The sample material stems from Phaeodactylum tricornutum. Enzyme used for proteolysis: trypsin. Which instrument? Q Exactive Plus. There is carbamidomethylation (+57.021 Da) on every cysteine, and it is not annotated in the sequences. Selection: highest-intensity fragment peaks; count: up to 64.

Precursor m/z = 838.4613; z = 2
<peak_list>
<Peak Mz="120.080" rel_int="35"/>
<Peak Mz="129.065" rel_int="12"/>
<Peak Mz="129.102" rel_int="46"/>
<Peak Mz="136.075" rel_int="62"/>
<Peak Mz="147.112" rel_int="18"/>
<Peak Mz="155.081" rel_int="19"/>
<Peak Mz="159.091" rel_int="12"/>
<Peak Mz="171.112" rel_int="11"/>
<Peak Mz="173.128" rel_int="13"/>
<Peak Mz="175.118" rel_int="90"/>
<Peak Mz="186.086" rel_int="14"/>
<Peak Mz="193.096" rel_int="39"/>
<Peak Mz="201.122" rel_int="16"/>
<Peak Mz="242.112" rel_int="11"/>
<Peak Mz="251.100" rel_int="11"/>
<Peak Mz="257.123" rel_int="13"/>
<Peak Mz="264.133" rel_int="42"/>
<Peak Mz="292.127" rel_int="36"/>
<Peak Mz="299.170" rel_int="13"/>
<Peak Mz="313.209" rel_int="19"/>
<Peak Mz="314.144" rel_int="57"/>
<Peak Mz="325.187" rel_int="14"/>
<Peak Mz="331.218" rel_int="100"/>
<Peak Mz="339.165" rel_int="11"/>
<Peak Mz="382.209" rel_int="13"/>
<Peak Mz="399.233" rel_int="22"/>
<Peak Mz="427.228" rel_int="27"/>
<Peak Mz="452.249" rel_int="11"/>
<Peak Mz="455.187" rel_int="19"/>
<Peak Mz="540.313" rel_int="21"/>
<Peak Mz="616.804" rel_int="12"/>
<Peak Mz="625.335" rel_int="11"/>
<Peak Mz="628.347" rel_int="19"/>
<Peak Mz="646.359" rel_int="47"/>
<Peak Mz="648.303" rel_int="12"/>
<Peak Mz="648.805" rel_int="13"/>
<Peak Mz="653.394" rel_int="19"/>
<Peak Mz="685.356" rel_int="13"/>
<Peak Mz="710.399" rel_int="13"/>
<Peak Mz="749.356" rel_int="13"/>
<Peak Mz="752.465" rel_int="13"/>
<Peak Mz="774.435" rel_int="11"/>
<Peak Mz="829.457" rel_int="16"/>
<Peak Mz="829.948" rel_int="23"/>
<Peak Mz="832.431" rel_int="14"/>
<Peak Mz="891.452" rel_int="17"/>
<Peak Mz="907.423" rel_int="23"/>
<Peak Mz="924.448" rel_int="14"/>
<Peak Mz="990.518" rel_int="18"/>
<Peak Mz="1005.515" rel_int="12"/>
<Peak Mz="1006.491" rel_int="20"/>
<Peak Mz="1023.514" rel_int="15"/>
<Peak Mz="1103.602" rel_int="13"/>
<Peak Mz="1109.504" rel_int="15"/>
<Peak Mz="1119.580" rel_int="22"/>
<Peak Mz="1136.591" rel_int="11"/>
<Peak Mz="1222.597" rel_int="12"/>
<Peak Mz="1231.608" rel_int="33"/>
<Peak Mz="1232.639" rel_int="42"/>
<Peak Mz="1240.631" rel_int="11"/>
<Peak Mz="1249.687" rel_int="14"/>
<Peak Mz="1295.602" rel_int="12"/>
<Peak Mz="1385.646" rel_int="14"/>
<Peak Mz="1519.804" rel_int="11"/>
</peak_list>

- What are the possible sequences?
  GAQGILLVYDVTDRR
Reliability: firm

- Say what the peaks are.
  129.065,b2+
136.075,immonium Y
171.112,int GI
173.128,int VT-CO
175.118,y1+
186.086,int QG
201.122,int VT
257.123,b3+
299.170,int QGI
313.209,y2-H2O+
314.144,b4+
331.218,y2+
399.233,a5+
427.228,b5+
540.313,b6+
628.347,y5-H2O+
646.359,y5+
653.394,b7+
710.399,y12++
752.465,b8+
829.457,parent-H2O++
829.948,parent-NH3++
907.423,y7-NH3+
924.448,y7+
1006.491,y8-NH3+
1023.514,y8+
1119.580,y9-NH3+
1136.591,y9+
1249.687,y10+

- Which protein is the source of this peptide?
  Ras-related protein Rab-1 (PTTT1_LOCUS31485, A0A8J9SAD2), residues 85 to 99.

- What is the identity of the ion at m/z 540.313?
  The peak at m/z 540.313 belongs to b6+, i.e. the first 6 residues (GAQGIL), charge 1+.

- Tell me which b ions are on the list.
  b2, b3, b4, b5, b6, b7 and b8.

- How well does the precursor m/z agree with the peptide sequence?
  Referenced to the computed m/z of 838.4599, the error is +1.6 ppm.